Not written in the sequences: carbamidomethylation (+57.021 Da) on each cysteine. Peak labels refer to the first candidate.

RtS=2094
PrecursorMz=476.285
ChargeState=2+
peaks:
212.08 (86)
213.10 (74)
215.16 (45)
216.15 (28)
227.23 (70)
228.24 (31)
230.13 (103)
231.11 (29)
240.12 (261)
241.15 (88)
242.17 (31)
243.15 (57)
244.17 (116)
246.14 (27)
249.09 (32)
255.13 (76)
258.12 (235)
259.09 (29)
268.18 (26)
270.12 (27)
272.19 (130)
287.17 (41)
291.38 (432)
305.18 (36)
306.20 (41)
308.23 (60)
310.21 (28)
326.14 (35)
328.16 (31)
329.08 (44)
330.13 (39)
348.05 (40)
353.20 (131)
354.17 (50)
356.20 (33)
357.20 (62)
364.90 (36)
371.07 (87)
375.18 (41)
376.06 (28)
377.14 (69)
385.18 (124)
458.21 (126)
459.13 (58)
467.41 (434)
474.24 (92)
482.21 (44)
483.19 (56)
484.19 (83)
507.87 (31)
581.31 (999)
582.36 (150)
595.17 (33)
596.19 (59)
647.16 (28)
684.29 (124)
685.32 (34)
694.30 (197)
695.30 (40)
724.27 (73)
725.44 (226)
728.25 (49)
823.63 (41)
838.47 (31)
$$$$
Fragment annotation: y2 +PR = 272.19, y3 +I = 385.18, y4 +V = 484.19, y5 +P = 581.31, y5++ = 291.38, y6 +I = 694.30, b2 +QE = 258.12, b3 +I = 371.07, y2-NH3 = 255.13, b2-H2O = 240.12, b3-H2O = 353.20, a2 = 230.13, precursor-H2O++ = 467.41, y5 13C = 582.36, y6 13C = 695.30
Assignment: QEIPVIPR
Conf.: 0.99
Elemental formula: C43H74N12O12
Monoisotopic mass: 950.5549 Da
Explained intensity: 57%
From protein: Polyketide synthase PksL (pksL, Q05470)
Protein positions: 1899-1906
Precursor neutral mass: 950.555 Da
Residues the ladder does not order: Q1-E2, P7-R8

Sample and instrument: The origin of the sample is Bacillus subtilis subsp. subtilis NCIB 3610 = ATCC 6051 = DSM 10. Experimental condition: strain: NCIB 3610; material: pellicle biofilm cells; time: 28 h. Proteins were digested with trypsin. Peptide fragmentation: HCD. Fragments were measured at unit resolution, so match them within 0.5 m/z.